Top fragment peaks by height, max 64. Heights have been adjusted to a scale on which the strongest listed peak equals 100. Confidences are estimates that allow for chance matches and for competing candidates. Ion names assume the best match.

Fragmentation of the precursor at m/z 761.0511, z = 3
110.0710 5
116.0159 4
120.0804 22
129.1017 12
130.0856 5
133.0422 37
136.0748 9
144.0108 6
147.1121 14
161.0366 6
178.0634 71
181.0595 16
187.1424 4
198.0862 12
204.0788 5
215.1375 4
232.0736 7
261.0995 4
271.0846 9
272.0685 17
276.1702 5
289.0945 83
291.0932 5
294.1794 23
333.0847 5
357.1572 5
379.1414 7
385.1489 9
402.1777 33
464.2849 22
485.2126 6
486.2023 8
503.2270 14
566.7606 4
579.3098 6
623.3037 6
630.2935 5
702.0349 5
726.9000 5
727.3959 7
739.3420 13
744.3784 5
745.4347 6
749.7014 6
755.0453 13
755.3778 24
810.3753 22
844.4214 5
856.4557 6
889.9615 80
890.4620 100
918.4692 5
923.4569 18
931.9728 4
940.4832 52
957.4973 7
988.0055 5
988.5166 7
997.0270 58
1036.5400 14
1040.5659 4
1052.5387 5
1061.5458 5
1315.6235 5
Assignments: 147.1121: y1+; 294.1794: y2+; 464.2849: y4+; 579.3098: y5+; 739.3420: y6+; 810.3753: y7+; 923.4569: y8+; 1036.5400: y9+; 726.9000: y12++; 889.9615: y15++; 940.4832: y16++; 997.0270: y17++; 289.0945: b2+; 402.1777: b3+; 503.2270: b4+; 566.7606: b9++; 623.3037: b10++; 129.1017: y1-H2O+; 130.0856: y1-NH3+; 276.1702: y2-H2O+; 931.9728: y16-NH3++; 988.5166: y17-NH3++; 1052.5387: y18-NH3++; 271.0846: b2-H2O+; 272.0685: b2-NH3+; 385.1489: b3-NH3+; 485.2126: b4-H2O+; 486.2023: b4-NH3+; 133.0422: a1+; 261.0995: a2+; 755.0453: parent-H2O+++; 755.3778: parent-NH3+++; 187.1424: int. LT-CO; 204.0788: int. AC(cam)-CO; 215.1375: int. LT; 232.0736: int. AC(cam); 333.0847: int. C(cam)DG; 630.2935: int. PNDRF; 120.0804: immonium F; 727.3959: y12++ isotope; 890.4620: y15++ isotope
Interpretation: C(cam)QLTPNDRFILLAC(cam)DGLFK
P(correct): 99%
Elemental formula: C101H161N27O29S2; Error: -3.5 ppm; Share of listed intensity explained: 79%; Protein match: Integrin-linked kinase-associated serine/threonine phosphatase 2C (ILKAP, Q9H0C8); Residues whose order the peaks leave open: C1-Q2, P5-D7, R8-F9, G16-L17

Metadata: Material from Homo sapiens was analysed. Recorded for this sample: extract: whole proteome; method: triplex SILAC (light/medium/heavy), basic reversed-phase fractionation, Q Exactive; silac mix: light lenalidomide 1 uM, medium lenalidomide 10 uM, heavy DMSO; fraction: 23. The protease used was trypsin. Precursor fragmentation: HCD.